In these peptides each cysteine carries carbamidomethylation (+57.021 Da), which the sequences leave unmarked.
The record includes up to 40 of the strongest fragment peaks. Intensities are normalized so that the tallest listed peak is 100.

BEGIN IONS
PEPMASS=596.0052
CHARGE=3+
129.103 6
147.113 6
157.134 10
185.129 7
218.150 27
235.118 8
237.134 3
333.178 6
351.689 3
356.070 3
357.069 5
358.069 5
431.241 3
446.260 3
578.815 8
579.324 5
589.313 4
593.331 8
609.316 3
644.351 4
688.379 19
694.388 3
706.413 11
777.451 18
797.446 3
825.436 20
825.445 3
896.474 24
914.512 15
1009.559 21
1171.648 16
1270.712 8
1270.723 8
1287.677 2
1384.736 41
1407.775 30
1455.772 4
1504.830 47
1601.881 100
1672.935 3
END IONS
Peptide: IAPPHVSAVHALFLDAK
Reliability: very strong, 99%
Next best: none
Chemical formula: C84H132N22O21
Monoisotopic mass: 1784.9937 Da
Precursor mass error: +0.0 ppm
Share of listed intensity explained: 68%
Protein: RuvB-like helicase (LOC113495045, A0A7E5VM91)
Organism: Trichoplusia ni
Observed mass: 1784.994 Da
Stretches of unproven order: I1-A2, S7-V9
Peaks accounted for: 129.103 -> y1-H2O; 147.113 -> y1; 157.134 -> a2; 185.129 -> b2; 218.150 -> y2; 235.118 -> int PH; 237.134 -> int HV; 333.178 -> y3; 431.241 -> int PPHV; 446.260 -> y4; 589.313 -> int PPHVSA; 593.331 -> y5; 706.413 -> y6; 777.451 -> y7; 914.512 -> y8; 1009.559 -> b10; 1171.648 -> y11; 1270.712 -> y12; 1407.775 -> y13; 1504.830 -> y14; 1601.881 -> y15

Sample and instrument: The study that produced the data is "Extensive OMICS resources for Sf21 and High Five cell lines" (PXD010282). The study's record names Spodoptera frugiperda and Trichoplusia ni. Conditions of this sample: strain: High Five; material: cells; extract: tryptic peptides, high pH reversed-phase prefractionated; method: MaxQuant Andromeda peak list, HCD FTMS. Digestion enzyme: trypsin. Fragment peaks have been charge-reduced to 1+ wherever their charge could be determined.